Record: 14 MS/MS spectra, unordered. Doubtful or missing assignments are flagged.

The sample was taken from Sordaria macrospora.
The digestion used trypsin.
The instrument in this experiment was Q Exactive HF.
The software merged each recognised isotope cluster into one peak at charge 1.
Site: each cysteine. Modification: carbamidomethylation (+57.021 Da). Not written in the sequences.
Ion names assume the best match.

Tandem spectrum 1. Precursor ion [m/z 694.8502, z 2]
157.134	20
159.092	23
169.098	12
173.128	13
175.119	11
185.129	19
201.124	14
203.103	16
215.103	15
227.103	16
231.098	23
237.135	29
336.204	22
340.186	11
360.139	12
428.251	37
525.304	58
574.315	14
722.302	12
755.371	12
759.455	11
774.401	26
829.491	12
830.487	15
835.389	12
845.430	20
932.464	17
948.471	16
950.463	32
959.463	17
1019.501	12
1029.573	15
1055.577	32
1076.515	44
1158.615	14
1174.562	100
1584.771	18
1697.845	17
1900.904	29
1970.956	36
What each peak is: [(574.315, "y5"), (829.491, "y8 +AAL"), (1029.573, "y10 +AQ[Deamidated]"), (1158.615, "y11 +E"), (231.098, "b2 +TE"), (360.139, "b3 +E"), (203.103, "a2")]
Shortlist:
1. TEEAQ[Deamidated]AALDQALK (confidence 50%)

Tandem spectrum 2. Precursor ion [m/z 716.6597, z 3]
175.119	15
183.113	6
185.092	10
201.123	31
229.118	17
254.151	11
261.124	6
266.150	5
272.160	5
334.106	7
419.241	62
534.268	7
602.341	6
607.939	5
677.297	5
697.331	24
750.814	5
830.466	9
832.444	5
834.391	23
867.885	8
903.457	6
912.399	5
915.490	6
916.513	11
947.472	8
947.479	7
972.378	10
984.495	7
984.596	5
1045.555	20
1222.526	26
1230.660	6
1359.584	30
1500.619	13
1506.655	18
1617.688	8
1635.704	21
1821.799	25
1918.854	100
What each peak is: [(175.119, "y1 +R"), (419.241, "y3 +PF"), (534.268, "y4 +D"), (697.331, "y5 +Y"), (834.391, "y6 +H"), (947.472, "y7 +I"), (1222.526, "y9 +CD"), (1359.584, "y10 +H"), (1506.655, "y11 +F"), (1635.704, "y12 +E"), (867.885, "y13(2+) +V"), (1821.799, "y14 +S"), (607.939, "y14(3+)"), (1918.854, "y15 +P"), (229.118, "b2 +VE"), (1617.688, "y12-H2O"), (201.123, "a2"), (185.092, "internal PS")]
Shortlist:
1. VEPSVEFHCDIHYDPFR selected as M+1 (confidence 99%)

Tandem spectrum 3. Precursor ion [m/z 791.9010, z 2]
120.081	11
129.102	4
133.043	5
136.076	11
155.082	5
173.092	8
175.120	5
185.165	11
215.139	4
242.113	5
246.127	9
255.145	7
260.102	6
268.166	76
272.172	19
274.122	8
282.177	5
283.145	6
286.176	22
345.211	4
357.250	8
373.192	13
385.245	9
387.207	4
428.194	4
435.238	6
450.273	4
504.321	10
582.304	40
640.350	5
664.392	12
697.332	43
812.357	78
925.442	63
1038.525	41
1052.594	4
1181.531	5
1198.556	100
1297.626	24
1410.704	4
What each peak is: [(175.120, "y1 +R"), (272.172, "y2 +P"), (435.238, "y3 +Y"), (582.304, "y4 +F"), (697.332, "y5 +D"), (812.357, "y6 +S[Formyl]"), (925.442, "y7 +I"), (1038.525, "y8 +L"), (1198.556, "y9 +C"), (1297.626, "y10 +V"), (1410.704, "y11 +L"), (173.092, "b2 +AT"), (286.176, "b3 +L"), (385.245, "b4 +V"), (255.145, "y2-NH3"), (1181.531, "y9-NH3"), (155.082, "b2-H2O"), (268.166, "b3-H2O"), (640.350, "b6-H2O"), (357.250, "a4"), (215.139, "internal TL"), (246.127, "internal CL-CO"), (274.122, "internal CL"), (373.192, "internal LVC"), (387.207, "internal CLI"), (120.081, "immonium F"), (133.043, "immonium C(cam)"), (136.076, "immonium Y")]
Shortlist:
1. ATLVCLIS[Formyl]DFYPR (confidence 90%)

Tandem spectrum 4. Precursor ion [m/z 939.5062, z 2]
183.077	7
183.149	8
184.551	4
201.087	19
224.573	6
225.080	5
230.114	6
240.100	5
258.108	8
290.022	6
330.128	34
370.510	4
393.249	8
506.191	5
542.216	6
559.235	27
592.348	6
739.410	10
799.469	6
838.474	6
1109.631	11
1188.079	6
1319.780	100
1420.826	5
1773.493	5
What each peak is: [(393.249, "y3 +FVK"), (592.348, "y5 +AQ"), (739.410, "y6 +F"), (838.474, "y7 +V"), (1109.631, "y10 +SAL"), (1319.780, "y12 +PL"), (1420.826, "y13 +T"), (201.087, "b2 +[Formyl]-TA"), (330.128, "b3 +E"), (559.235, "b5 +QT"), (183.077, "b2-H2O"), (542.216, "b5-NH3"), (230.114, "internal QT"), (240.100, "internal EQ-H2O"), (258.108, "internal EQ")]
Shortlist:
1. [Formyl]-TAEQTPLSALVFAQFVK (confidence 85%)

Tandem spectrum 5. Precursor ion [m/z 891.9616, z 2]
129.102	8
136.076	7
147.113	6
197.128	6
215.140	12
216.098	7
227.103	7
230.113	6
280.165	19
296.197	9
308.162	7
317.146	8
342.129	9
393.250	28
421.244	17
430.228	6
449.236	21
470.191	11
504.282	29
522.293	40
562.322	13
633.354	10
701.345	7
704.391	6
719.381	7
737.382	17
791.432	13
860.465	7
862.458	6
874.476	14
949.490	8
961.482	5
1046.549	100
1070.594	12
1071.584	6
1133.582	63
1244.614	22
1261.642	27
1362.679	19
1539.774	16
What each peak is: [(147.113, "y1 +K"), (874.476, "y8"), (1070.594, "y10 +PV"), (1539.774, "y14"), (129.102, "y1-H2O"), (215.140, "a2")]
Shortlist:
1. EIPEDQPVPVDIVM[Oxidation]GK selected as M+1 (confidence 65%)

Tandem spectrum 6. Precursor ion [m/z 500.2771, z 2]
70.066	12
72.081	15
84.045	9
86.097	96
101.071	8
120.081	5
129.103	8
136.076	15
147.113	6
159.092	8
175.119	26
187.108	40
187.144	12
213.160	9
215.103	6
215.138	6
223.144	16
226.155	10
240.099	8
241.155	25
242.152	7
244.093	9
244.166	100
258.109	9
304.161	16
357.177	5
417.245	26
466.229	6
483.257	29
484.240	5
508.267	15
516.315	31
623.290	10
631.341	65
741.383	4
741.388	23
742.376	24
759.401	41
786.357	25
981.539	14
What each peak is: [(175.119, "y1 +R"), (304.161, "y2 +E"), (417.245, "y3 +I"), (516.315, "y4 +V"), (631.341, "y5 +D"), (759.401, "y6 +Q"), (241.155, "b2 +[Formyl]-VL"), (484.240, "b4 +QD"), (741.388, "y6-H2O"), (742.376, "y6-NH3"), (223.144, "b2-H2O"), (466.229, "b4-H2O"), (213.160, "a2"), (187.108, "internal DV-CO"), (215.103, "internal DV"), (242.152, "internal LQ"), (244.093, "internal QD"), (357.177, "internal LQD"), (72.081, "immonium V"), (84.045, "immonium E-H2O"), (86.097, "immonium L/I"), (101.071, "immonium Q")]
Shortlist:
1. [Formyl]-VLQDVIER (confidence 80%)

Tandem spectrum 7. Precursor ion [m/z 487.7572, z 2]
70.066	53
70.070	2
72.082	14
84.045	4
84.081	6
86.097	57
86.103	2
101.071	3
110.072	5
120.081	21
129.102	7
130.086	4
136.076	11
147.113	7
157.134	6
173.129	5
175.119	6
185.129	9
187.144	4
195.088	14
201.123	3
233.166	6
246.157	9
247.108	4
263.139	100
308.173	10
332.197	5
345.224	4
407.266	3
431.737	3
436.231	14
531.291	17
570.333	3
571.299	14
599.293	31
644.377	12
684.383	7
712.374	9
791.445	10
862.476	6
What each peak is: [(263.139, "y2 +PF"), (195.088, "b2 +GH"), (308.173, "b3 +I"), (436.231, "b5 +GA"), (599.293, "b6 +Y"), (712.374, "b7 +I"), (571.299, "a6"), (684.383, "a7"), (70.066, "immonium P"), (86.097, "immonium L/I"), (110.072, "immonium H"), (120.081, "immonium F"), (136.076, "immonium Y")]
Shortlist:
1. GHIGAYIPF (confidence 95%)

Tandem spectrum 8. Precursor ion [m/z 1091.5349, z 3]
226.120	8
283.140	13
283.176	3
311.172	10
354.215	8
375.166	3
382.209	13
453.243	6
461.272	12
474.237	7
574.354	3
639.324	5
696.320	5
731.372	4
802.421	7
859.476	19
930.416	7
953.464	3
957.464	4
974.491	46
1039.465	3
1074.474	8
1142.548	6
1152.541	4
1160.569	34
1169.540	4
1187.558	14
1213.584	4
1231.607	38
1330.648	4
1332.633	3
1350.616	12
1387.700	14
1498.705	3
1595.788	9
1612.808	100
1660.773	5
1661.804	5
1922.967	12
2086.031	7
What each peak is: [(461.272, "y5"), (574.354, "y6 +I"), (859.476, "y9 +GNN"), (974.491, "y10 +N[Deamidated]"), (1160.569, "y11 +W"), (1231.607, "y12 +A"), (1387.700, "y14 +GV"), (1612.808, "y16 +PQ"), (1922.967, "y19 +PNV"), (2086.031, "y20 +Y"), (930.416, "b8"), (1074.474, "b10 +SG"), (1187.558, "b11 +I"), (1350.616, "b12 +Y"), (1660.773, "b15 +PNV"), (957.464, "y10-NH3"), (1142.548, "y11-H2O"), (1213.584, "y12-H2O"), (1595.788, "y16-NH3"), (953.464, "y19-NH3(2+)"), (1169.540, "b11-H2O"), (226.120, "internal PQ"), (283.140, "internal PQG"), (311.172, "internal PNV"), (375.166, "internal YPN"), (382.209, "internal VPQG"), (453.243, "internal PQGVA"), (474.237, "internal YPNV"), (639.324, "internal PQGVAW")]
Shortlist:
1. YAGCFFLASGIYPNVPQGVAWN[Deamidated]GNNIGGSLK (confidence 85%)

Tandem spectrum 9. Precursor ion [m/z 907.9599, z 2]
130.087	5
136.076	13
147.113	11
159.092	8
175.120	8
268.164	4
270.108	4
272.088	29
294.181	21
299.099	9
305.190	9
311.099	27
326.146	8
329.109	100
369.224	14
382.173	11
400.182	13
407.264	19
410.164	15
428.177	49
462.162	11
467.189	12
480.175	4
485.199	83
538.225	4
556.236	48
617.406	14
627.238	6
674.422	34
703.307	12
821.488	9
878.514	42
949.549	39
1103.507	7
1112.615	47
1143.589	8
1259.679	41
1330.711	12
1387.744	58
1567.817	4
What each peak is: [(147.113, "y1 +K"), (294.181, "y2 +F"), (407.264, "y3 +L"), (617.406, "y5 +PI"), (674.422, "y6 +G"), (821.488, "y7 +F"), (878.514, "y8 +G"), (949.549, "y9 +A"), (1112.615, "y10 +Y"), (1259.679, "y11 +F"), (1330.711, "y12 +A"), (1387.744, "y13 +G"), (272.088, "b2 +[Formyl]-NE"), (329.109, "b3 +G"), (428.177, "b4 +V"), (485.199, "b5 +G"), (556.236, "b6 +A"), (703.307, "b7 +F"), (130.087, "y1-NH3"), (311.099, "b3-H2O"), (410.164, "b4-H2O"), (467.189, "b5-H2O"), (538.225, "b6-H2O"), (400.182, "a4"), (268.164, "internal GPI"), (382.173, "internal AFY"), (136.076, "immonium Y")]
Shortlist:
1. [Formyl]-NEGVGAFYAGFGPILFK (confidence 90%)

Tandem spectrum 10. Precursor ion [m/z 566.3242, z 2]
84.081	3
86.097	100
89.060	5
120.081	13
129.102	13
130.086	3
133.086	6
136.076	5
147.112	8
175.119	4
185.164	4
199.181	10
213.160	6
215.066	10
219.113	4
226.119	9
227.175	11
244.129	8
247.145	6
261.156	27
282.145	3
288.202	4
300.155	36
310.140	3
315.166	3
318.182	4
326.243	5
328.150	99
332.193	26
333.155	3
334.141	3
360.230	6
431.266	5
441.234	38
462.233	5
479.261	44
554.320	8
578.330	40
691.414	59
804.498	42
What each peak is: [(147.112, "y1 +K"), (261.156, "y2 +N"), (332.193, "y3 +A"), (479.261, "y4 +F"), (578.330, "y5 +V"), (691.414, "y6 +L"), (804.498, "y7 +L"), (215.066, "b2 +[Formyl]-DA"), (328.150, "b3 +L"), (441.234, "b4 +L"), (554.320, "b5 +L"), (129.102, "y1-H2O"), (130.086, "y1-NH3"), (244.129, "y2-NH3"), (315.166, "y3-NH3"), (462.233, "y4-NH3"), (310.140, "b3-H2O"), (300.155, "a3"), (185.164, "internal LV-CO"), (199.181, "internal LL-CO"), (213.160, "internal LV"), (219.113, "internal FA"), (227.175, "internal LL"), (247.145, "internal VF"), (318.182, "internal VFA"), (326.243, "internal LLV"), (333.155, "internal FAN"), (360.230, "internal LVF"), (431.266, "internal LVFA"), (84.081, "immonium K-NH3"), (86.097, "immonium L/I"), (120.081, "immonium F")]
Shortlist:
1. [Formyl]-DALLLVFANK (confidence 85%)

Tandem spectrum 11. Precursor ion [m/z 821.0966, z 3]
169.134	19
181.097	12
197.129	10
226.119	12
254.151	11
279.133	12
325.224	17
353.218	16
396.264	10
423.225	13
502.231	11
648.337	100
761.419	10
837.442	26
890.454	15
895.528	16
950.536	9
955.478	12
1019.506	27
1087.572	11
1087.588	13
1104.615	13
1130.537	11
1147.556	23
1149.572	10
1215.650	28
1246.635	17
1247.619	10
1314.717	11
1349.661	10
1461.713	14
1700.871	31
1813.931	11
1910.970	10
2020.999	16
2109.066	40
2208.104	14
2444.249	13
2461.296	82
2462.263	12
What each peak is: [(423.225, "y3 +FEK"), (648.337, "y5 +PQ"), (761.419, "y6 +I"), (890.454, "y7 +E"), (1019.506, "y8 +E"), (1147.556, "y9 +Q"), (1246.635, "y10 +V"), (955.478, "y16(2+)"), (2109.066, "y18 +AQ"), (2208.104, "y19 +V"), (254.151, "b2 +[Formyl]-KP"), (353.218, "b3 +V"), (837.442, "b8"), (950.536, "b9 +L"), (1087.588, "b10 +H"), (1215.650, "b11 +Q"), (1314.717, "b12 +V"), (1700.871, "b15 +QEE"), (1813.931, "b16 +I"), (1910.970, "b17 +P"), (1130.537, "y9-NH3"), (2020.999, "y17-NH3"), (1149.572, "b20-NH3(2+)"), (325.224, "a3"), (169.134, "internal PV-CO"), (197.129, "internal PV"), (226.119, "internal PQ"), (502.231, "internal PQFE")]
Shortlist:
1. [Formyl]-KPVAQAVDLHQVQEEIPQFEK (confidence 85%)

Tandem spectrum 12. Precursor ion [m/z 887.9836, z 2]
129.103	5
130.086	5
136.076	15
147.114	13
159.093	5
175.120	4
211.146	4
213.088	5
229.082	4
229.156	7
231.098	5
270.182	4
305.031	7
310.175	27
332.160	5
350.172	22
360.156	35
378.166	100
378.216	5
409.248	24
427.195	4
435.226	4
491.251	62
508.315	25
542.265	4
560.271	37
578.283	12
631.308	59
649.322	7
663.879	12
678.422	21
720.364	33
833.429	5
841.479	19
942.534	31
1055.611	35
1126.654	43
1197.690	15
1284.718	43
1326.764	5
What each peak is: [(147.114, "y1 +K"), (310.175, "y2 +Y"), (409.248, "y3 +V"), (508.315, "y4 +V"), (678.422, "y6 +GI"), (841.479, "y7 +Y"), (942.534, "y8 +T"), (1055.611, "y9 +L"), (1126.654, "y10 +A"), (1197.690, "y11 +A"), (1284.718, "y12 +S"), (231.098, "b2 +[Formyl]-TT"), (378.166, "b3 +F"), (491.251, "b4 +L"), (578.283, "b5 +S"), (649.322, "b6 +A"), (720.364, "b7 +A"), (833.429, "b8 +L"), (129.103, "y1-H2O"), (130.086, "y1-NH3"), (213.088, "b2-H2O"), (360.156, "b3-H2O"), (560.271, "b5-H2O"), (631.308, "b6-H2O"), (350.172, "a3"), (270.182, "internal GIV"), (435.226, "internal LTYG"), (136.076, "immonium Y")]
Shortlist:
1. [Formyl]-TTFLSAALTYGIVVYK (confidence 85%)

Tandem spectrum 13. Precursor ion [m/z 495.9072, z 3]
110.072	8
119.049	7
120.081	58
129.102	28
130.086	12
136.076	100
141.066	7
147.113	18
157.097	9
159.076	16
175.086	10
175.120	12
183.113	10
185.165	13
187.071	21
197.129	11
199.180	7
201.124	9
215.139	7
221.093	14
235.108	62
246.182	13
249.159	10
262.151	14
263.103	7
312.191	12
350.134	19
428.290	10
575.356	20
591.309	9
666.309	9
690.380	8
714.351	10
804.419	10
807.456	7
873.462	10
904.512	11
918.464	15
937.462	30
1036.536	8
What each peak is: [(147.113, "y1 +K"), (666.309, "y5"), (937.462, "y8 +SAL"), (1036.536, "y9 +V"), (263.103, "b2 +DF"), (129.102, "y1-H2O"), (130.086, "y1-NH3"), (873.462, "y8-CH4SO"), (235.108, "a2"), (120.081, "immonium F")]
Shortlist:
1. DFGEVSALM[Oxidation]DKEK selected as M+1 (confidence 70%)

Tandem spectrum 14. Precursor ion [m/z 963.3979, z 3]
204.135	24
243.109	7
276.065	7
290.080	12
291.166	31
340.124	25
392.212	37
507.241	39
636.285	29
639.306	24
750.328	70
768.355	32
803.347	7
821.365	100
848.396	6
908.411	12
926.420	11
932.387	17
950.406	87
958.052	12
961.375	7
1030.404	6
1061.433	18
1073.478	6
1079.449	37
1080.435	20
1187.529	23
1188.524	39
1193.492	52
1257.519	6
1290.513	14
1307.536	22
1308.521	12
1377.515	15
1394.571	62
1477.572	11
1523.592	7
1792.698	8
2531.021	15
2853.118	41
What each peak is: [(204.135, "y2 +GK"), (291.166, "y3 +S"), (392.212, "y4 +T"), (507.241, "y5 +D"), (636.285, "y6 +E"), (750.328, "y7 +N"), (821.365, "y8 +A"), (950.406, "y9 +E"), (1079.449, "y10 +E"), (1193.492, "y11 +N"), (1307.536, "y12 +N"), (1394.571, "y13 +S"), (243.109, "b3 +QGG"), (803.347, "y8-H2O"), (932.387, "y9-H2O"), (1061.433, "y10-H2O"), (1290.513, "y12-NH3"), (1257.519, "y23-NH3(2+)"), (340.124, "b4-H2O"), (639.306, "b7-NH3"), (768.355, "b8-NH3"), (926.420, "b10-NH3"), (1187.529, "b12-H2O"), (1188.524, "b12-NH3"), (1792.698, "b17-NH3"), (961.375, "b18-NH3(2+)"), (276.065, "internal DC"), (290.080, "internal CE")]
Shortlist:
1. QGGN[Deamidated]GKIEGTFDCESNNEEANEDTSGK (confidence 80%)